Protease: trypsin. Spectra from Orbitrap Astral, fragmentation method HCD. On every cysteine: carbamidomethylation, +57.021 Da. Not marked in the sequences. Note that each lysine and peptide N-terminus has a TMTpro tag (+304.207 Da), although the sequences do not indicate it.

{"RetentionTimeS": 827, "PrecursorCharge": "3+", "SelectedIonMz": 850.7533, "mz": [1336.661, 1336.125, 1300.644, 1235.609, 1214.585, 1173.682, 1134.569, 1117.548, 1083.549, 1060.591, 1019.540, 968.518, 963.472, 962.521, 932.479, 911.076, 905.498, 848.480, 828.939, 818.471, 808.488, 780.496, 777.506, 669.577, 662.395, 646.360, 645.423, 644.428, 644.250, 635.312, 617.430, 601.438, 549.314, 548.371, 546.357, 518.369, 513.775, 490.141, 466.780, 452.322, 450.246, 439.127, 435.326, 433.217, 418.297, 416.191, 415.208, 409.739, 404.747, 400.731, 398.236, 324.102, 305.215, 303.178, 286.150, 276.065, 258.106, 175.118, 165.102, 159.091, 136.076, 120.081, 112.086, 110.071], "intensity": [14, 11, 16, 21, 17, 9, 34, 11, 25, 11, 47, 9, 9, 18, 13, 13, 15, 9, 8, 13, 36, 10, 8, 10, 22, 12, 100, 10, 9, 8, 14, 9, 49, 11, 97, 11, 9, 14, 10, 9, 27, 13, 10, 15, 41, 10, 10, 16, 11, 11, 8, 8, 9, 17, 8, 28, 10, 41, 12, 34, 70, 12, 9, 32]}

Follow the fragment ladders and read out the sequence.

Precursor record: m/z 850.7533 | charge 3+ | neutral mass 2549.238 Da.

In the y series, reading runs from the C-terminus and begins at water plus a proton (19.018):
y1 175.118: +156.100 = R
y2 303.178: +128.060 = Q
y3 450.246: +147.068 = F
y4 549.314: +99.068 = V
y5 662.395: +113.081 = L/I
y6 848.480: +186.085 = W
y7 905.498: +57.018 = G
y8 962.521: +57.023 = G
y9 1019.540: +57.019 = G
y10 1134.569: +115.029 = D
y11 1235.609: +101.040 = T
y12 1336.661: +101.052 = T
Interval from the last y ion to the full peptide (MH+): 1213.58 = a gap (residues unknown)

b series | from N-terminus | start H+ (1.007):
b1 418.297: +417.290 = L/I with the terminal +304.21
b2 546.357: +128.060 = Q
b3 645.423: +99.066 = V
b4 808.488: +163.065 = Y
b5 968.518: +160.030 = C(+57.02)
b6 1083.549: +115.031 = D
b7 1214.585: +131.036 = M

Match: LQVYCDMTTDGGGWIVFQR, calculated mass 2549.237 Da. The masses do not tell L from I, so that choice is not read from the ladders.

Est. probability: 0.99
What each peak is: 175.118 (y1), 303.178 (y2), 450.246 (y3), 549.314 (y4), 662.395 (y5), 848.480 (y6), 905.498 (y7), 962.521 (y8), 1019.540 (y9), 1134.569 (y10), 1235.609 (y11), 1336.661 (y12), 418.297 (b1), 546.357 (b2), 645.423 (b3), 808.488 (b4), 968.518 (b5), 1083.549 (b6), 1214.585 (b7), 286.150 (y2-NH3), 433.217 (y3-NH3), 1117.548 (y10-NH3), 617.430 (a3), 780.496 (a4), 276.065 (internal CD), 324.102 (internal YC), 439.127 (internal YCD), 112.086 (immonium R-NH3), 120.081 (immonium F), 136.076 (immonium Y), 159.091 (immonium W), 305.215 (whole tag)